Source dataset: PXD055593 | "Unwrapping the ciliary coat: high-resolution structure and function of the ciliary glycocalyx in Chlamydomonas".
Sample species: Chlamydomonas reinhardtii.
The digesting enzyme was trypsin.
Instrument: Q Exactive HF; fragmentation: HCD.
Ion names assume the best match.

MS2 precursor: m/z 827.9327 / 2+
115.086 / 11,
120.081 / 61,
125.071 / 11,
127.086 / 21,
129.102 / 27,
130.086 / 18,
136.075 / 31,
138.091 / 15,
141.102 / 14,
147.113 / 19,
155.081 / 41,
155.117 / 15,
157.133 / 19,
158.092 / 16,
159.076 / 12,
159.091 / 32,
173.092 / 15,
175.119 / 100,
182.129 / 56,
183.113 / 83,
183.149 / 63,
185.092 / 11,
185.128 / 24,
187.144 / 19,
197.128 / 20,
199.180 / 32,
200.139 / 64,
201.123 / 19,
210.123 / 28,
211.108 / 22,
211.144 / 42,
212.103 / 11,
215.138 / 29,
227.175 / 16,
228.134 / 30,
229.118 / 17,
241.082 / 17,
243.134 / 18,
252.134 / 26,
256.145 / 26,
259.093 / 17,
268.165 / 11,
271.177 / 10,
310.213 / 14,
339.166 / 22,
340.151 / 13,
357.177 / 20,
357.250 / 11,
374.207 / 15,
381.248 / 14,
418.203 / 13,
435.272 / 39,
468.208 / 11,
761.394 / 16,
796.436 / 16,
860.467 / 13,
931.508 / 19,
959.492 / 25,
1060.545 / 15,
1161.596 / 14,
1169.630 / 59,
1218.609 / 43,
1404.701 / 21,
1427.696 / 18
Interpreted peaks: 175.12 y1 +R, 435.27 y3 +FL, 796.44 y6 +FVD, 959.49 y7 +Y, 1169.63 y9 +PI, 1427.70 y11 +EE, 228.13 b2 +QV, 357.18 b3 +E, 158.09 y1-NH3, 271.18 y2-NH3, 210.12 b2-H2O, 211.11 b2-NH3, 339.17 b3-H2O, 340.15 b3-NH3, 468.21 b4-H2O, 200.14 a2, 374.21 PIY internal, 120.08 Imm-F, 136.08 Imm-Y
Assignment: QVEEPIYFVDFLR
ID confidence: confident
Other contenders: nothing close
Mods: none; Molecular formula: C79H115N17O22; Matched intensity: 37%; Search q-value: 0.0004